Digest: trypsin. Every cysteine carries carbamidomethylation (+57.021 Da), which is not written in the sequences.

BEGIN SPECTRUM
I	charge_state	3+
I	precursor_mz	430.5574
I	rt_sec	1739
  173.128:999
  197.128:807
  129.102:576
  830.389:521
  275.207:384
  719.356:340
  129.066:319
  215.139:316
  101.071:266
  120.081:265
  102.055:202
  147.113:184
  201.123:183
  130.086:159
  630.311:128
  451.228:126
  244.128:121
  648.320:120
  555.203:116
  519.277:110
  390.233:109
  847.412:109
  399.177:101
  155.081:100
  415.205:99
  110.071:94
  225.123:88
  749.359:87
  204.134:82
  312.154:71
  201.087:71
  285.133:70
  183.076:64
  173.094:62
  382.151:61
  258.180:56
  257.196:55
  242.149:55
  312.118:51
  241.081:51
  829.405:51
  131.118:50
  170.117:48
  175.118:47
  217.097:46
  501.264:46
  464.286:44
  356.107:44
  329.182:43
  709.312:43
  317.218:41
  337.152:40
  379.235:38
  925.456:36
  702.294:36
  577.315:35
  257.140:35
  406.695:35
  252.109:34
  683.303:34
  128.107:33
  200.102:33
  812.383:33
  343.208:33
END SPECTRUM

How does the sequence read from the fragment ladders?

A neutral mass of 1288.650 Da follows from the precursor at m/z 430.5574 with charge 3+.

y ladder, read from the C-terminal end, beginning with water plus a proton (19.018):
y1 147.113: +128.095 = K
y2 275.207: +128.094 = K
y3 390.233: +115.026 = D
y4 519.277: +129.044 = E
y5 648.320: +129.043 = E
y6 719.356: +71.036 = A
y7 847.412: +128.056 = Q
The whole peptide (MH+) lies 442.25 above the last y ion, matching a gap that this step does not resolve

From these steps alone: [gap 442.25]QAEEDKK.

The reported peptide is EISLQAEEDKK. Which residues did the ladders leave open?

Gap 442.25 -> EISL (442.243)
Its calculated mass is 1288.651 Da, and the precursor gives 1288.650.

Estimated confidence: 99%
Explained peaks: [(101.071, "imm(Q)"), (102.055, "a1"), (129.102, "y1-H2O"), (130.086, "y1-NH3"), (147.113, "y1"), (215.139, "a2"), (225.123, "b2-H2O"), (257.196, "y2-H2O"), (258.180, "y2-NH3"), (275.207, "y2"), (312.154, "b3-H2O"), (329.182, "internal SLQ"), (390.233, "y3"), (415.205, "y7-H2O^2+"), (501.264, "y4-H2O"), (519.277, "y4"), (630.311, "y5-H2O"), (648.320, "y5"), (719.356, "y6"), (829.405, "y7-H2O"), (830.389, "y7-NH3"), (847.412, "y7")]